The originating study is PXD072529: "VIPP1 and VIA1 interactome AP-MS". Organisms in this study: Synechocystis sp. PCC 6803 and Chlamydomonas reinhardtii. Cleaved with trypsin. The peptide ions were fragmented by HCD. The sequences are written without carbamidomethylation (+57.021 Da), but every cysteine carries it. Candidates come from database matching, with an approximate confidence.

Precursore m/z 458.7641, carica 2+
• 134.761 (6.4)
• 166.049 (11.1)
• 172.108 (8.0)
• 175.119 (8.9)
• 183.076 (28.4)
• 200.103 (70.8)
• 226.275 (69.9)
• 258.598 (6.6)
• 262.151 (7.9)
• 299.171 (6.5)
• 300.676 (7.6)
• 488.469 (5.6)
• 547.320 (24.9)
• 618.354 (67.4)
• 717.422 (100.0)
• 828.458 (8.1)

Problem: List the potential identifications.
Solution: QAVALATSR
Conf.: fairly confident
Other contenders: AQVALATSR, doubtful
The order of two neighbouring residues is in doubt.

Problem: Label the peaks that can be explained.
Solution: 175.119 [y1] | 262.151 [y2] | 547.320 [y5] | 618.354 [y6] | 717.422 [y7] | 200.103 [b2] | 299.171 [b3] | 300.676 [y6-H2O 2+] | 183.076 [b2-NH3] | 172.108 [a2]

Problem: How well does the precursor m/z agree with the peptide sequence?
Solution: The m/z calculates to 458.7642, so the error is -0.1 ppm.

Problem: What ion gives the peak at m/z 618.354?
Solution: m/z 618.354 is assigned as y6, that is, the last 6 residues (ALATSR), charge 1+.

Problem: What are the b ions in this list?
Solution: b2 and b3.